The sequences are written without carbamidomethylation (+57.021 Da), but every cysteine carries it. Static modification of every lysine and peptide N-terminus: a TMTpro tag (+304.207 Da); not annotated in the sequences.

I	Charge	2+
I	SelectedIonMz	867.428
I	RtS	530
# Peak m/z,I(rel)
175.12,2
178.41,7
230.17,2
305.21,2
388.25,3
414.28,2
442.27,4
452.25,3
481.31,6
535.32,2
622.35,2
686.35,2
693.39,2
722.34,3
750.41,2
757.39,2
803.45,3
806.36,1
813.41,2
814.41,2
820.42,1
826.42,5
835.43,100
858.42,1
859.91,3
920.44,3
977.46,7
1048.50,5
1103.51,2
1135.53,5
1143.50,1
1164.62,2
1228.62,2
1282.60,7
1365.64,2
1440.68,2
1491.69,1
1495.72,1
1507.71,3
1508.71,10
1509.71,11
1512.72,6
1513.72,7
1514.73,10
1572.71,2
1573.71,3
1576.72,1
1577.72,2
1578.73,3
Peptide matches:
  M[+15.9949]FSAGPTGSASSSAR [very high]
Mods: oxidation on M1
Theoretical neutral mass: 1732.8375 Da
Share of listed intensity explained: 59%
Backbone bonds with an ion: 7 of 14
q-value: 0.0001
Protein: Serine/threonine-protein kinase ULK1 (ULK1, O75385)
Location: 773-787
Taxon: Homo sapiens
Observed mass: 1732.841 Da
Annotated peaks: {"175.12": "y1+", "722.34": "y8+", "920.44": "y10+", "977.46": "y11+", "1048.50": "y12+", "1135.53": "y13+", "1282.60": "y14+", "452.25": "b1+", "686.35": "b3+", "757.39": "b4+", "814.41": "b5+", "806.36": "y9-NH3+", "535.32": "b2-CH4SO+", "622.35": "b3-CH4SO+", "693.39": "b4-CH4SO+", "750.41": "b5-CH4SO+", "835.43": "precursor-CH4SO++", "858.42": "precursor-H2O++", "305.21": "whole tag"}

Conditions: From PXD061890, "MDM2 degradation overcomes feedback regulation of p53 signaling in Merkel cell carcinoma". This one is from Homo sapiens. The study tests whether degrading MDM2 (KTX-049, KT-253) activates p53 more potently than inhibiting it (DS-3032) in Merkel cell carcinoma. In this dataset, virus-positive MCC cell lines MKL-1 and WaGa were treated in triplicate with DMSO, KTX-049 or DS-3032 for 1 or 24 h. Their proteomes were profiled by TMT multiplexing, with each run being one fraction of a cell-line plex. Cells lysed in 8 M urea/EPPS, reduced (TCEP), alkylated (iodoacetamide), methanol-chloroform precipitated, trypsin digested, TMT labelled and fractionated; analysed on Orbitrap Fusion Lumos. The digesting enzyme was trypsin. Tandem mass spectra were obtained on Orbitrap Fusion Lumos by means of HCD fragmentation.